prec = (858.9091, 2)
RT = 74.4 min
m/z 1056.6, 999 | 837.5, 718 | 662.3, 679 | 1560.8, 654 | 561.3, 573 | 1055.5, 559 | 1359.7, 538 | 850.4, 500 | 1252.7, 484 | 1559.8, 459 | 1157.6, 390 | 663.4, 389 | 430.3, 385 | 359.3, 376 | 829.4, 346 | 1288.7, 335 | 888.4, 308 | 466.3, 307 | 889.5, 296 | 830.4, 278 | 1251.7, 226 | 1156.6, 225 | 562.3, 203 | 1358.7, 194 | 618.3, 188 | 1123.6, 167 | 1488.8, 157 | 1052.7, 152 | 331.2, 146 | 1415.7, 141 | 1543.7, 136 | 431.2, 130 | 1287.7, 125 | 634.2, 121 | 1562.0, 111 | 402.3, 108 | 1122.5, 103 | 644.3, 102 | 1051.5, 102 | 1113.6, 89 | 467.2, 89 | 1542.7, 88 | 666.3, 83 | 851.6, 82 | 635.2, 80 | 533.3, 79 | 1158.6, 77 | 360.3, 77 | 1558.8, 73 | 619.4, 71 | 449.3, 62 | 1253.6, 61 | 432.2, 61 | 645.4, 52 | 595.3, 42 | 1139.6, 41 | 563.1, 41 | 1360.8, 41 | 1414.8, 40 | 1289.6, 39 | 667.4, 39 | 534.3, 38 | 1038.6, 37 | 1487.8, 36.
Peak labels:
* 331.2 = a1+
* 359.3 = b1+
* 360.3 = b1+ iso1
* 402.3 = a2+
* 430.3 = b2+
* 431.2 = b2+ iso1
* 449.3 = y3-NH3+
* 466.3 = y3+
* 467.2 = y3+ iso1
* 533.3 = a3+
* 561.3 = b3+
* 562.3 = b3+ iso1
* 595.3 = y4+
* 644.3 = b4-H2O+ or y10++
* 662.3 = b4+
* 663.4 = b4+ iso1
* 666.3 = y5+
* 667.4 = y5+ iso1
* 829.4 = y6+
* 888.4 = b6+
* 1038.6 = y8-NH3+
* 1051.5 = b7+
* 1055.5 = y8+
* 1122.5 = b8+
* 1139.6 = y9-NH3+
* 1156.6 = y9+
* 1251.7 = b9+
* 1287.7 = y10+
* 1358.7 = y11+
* 1414.8 = b10+
* 1542.7 = b11+
Top hit: [+229.1629]-EAMTPEYAEYQR (confident)
Calculated mass: 1715.8028 Da; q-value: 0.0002; Protein: Serine hydroxymethyltransferase (PAPYR_1430, M4QUY1); Protein's organism: Paratrimastix pyriformis; Observed mass: 1715.804 Da

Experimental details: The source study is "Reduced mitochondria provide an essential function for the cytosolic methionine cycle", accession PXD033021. Species sampled: Paratrimastix pyriformis. Sample details: material: cells; tmt channels: differential centrifugation subcellular fractions (LOPIT). Proteins were subjected to digestion with trypsin. Spectra from Orbitrap Fusion, fragmentation method CID. Fragment masses are of low resolution, good to about 0.5 m/z.